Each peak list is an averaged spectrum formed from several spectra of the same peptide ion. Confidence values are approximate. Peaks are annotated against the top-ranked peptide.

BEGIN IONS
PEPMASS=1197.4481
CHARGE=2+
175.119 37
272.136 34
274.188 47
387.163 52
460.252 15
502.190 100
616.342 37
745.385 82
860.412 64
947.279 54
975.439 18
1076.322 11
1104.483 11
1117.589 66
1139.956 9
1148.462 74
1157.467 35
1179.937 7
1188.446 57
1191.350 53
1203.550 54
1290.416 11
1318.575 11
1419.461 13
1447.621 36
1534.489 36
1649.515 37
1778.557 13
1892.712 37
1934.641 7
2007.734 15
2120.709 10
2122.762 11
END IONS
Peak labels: {"y1": 175.119, "y2": 274.188, "y4": 460.252, "y6": 616.342, "y7": 745.385, "y8": 860.412, "y9": 975.439, "y10": 1104.483, "y11": 1203.550, "y12": 1318.575, "y13": 1447.621, "y16": 1892.712, "y17": 2007.734, "y18": 2122.762, "b2": 272.136, "b3": 387.163, "b4": 502.190, "b7": 947.279, "b8": 1076.322, "b9": 1191.350, "b10": 1290.416, "b11": 1419.461, "b12": 1534.489, "b13": 1649.515, "b14": 1778.557, "b16": 1934.641, "b18": 2120.709, "p-H3PO4 2+": 1148.462, "p-H2O 2+": 1188.446}
Candidate sequences:
1. RDDDSY[Phospho]DEDVEDDEGVGEVR (very high, 99%)
Chemical formula: C91H137N26O48P
Calculated monoisotopic mass: 2392.8816 Da
Intensity explained: 90%
Cleavages seen: 14 of 19
Taxon: Escherichia coli

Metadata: The analysed material came from Escherichia coli. Fragment ions were generated by HCD.